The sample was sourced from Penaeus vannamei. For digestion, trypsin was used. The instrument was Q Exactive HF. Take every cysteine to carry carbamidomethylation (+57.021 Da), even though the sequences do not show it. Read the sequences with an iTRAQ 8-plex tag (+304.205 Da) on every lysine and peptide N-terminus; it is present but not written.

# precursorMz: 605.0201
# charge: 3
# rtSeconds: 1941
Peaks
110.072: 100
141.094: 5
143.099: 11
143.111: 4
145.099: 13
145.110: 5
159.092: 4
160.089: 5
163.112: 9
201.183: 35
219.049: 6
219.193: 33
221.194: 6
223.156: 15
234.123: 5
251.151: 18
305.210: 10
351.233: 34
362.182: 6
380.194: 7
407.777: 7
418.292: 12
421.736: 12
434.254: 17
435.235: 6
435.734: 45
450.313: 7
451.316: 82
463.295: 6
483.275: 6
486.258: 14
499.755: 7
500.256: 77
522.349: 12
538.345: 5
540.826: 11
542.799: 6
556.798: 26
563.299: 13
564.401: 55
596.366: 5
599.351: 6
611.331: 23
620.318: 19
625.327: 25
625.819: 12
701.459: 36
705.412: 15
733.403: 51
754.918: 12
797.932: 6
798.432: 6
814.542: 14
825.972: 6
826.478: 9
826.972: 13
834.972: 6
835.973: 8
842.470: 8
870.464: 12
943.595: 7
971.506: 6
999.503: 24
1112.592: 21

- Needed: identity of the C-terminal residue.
  Residue: lysine (K).

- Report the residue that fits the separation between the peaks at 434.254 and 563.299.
  The gap amounts to 129.045; the matching residue is glutamate (E) at residue mass 129.043.

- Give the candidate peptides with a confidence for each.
  EEGLHELHIK [confident, 99%]

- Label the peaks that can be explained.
  110.07 imm. H, 223.16 int. LH-CO, 251.15 int. LH, 305.21 intact tag, 351.23 y3²⁺, 362.18 int. LHE-H2O, 380.19 int. LHE, 407.78 y4²⁺, 434.25 b1, 435.73 b5²⁺, 451.32 y1, 463.30 y5-H2O²⁺, 500.26 b6²⁺, 540.83 y6²⁺, 556.80 b7²⁺, 563.30 b2, 564.40 y2, 620.32 b3, 625.33 b8²⁺, 701.46 y3, 705.41 a4, 733.40 b4, 814.54 y4, 842.47 a5, 870.46 b5, 943.60 y5, 971.51 a6, 999.50 b6, 1112.59 b7

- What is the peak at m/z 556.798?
  m/z 556.798 is assigned as b7²⁺, that is, the first 7 residues (EEGLHEL), charge 2+.

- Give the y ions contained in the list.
  y1, y2, y3, y4, y5 and y6.

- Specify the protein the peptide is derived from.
  Putative filamin-A isoform X4 (C7M84_021889, A0A3R7Q393), residues 106 to 115.

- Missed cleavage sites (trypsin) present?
  Zero missed sites.